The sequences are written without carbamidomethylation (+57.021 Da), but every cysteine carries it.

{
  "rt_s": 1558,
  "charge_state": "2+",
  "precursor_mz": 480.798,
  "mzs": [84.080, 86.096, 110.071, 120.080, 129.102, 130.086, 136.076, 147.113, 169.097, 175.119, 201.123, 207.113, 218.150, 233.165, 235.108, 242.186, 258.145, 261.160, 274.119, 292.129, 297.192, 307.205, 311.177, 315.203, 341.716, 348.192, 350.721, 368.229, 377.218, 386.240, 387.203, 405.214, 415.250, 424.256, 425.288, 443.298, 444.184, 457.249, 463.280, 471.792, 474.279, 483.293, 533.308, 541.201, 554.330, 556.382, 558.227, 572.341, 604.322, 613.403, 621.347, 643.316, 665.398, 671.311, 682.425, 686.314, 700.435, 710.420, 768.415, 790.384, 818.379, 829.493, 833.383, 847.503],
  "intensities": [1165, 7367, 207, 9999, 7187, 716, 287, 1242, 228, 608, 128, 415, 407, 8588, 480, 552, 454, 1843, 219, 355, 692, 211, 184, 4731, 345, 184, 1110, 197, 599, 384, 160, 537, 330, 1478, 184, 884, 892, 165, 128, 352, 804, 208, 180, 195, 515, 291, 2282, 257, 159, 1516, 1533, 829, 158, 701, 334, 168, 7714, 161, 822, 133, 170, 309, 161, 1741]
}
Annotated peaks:
- 120.080: immonium F
- 233.165: a2
- 700.435: y7
- 86.096: immonium L/I
- 129.102: y1-H2O
- 315.203: y3
- 261.160: b2
- 847.503: y8
- 613.403: y6
- 424.256: y8++
- 147.113: y1
- 84.080: immonium K-NH3
- 350.721: y7++
- 443.298: y4
- 130.086: y1-NH3
- 297.192: y3-H2O
- 377.218: a4
- 242.186: int. LK
- 405.214: b4
- 235.108: int. FS
- 258.145: int. SGL
- 207.113: int. FS-CO
- 218.150: y2
- 386.240: int. SGLK
- 292.129: int. FSG
- 471.792: parent-H2O++
- 341.716: y7-H2O++
- 682.425: y7-H2O
- 415.250: y8-H2O++
- 829.493: y8-H2O
- 556.382: y5
- 169.097: int. PA
- 274.119: int. FSG-H2O
- 307.205: y6++
- 348.192: b3
- 425.288: y4-H2O
- 387.203: b4-H2O
- 201.123: y2-NH3
Plausible peptides:
1. LFSGLKPAK (99%)
Formula: C46H77N11O11; Calculated mass: 959.5804 Da; Intensity explained: 84%
Another precursor seems to contribute: RDGDNIFFGNKR, charge 3, m/z 480.24; its peaks: y1 175.119, b4 444.184, y4 474.279, b5 558.227, y5 621.347, b6 671.311, y6 768.415, b7 818.379

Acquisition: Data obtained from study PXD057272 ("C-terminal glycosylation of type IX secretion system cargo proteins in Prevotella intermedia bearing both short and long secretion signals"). Species: Prevotella intermedia ATCC 25611 = DSM 20706. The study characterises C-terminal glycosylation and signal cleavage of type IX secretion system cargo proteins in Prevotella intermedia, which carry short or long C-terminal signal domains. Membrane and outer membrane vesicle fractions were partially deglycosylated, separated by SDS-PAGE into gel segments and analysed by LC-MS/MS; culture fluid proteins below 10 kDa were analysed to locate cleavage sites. The sample: strain: ATCC 25611; medium: brain-heart infusion and tryptic soy broth with hemin, vitamin K and cysteine; time: 24 h growth. Digested with trypsin. Data were collected on Orbitrap Fusion Lumos.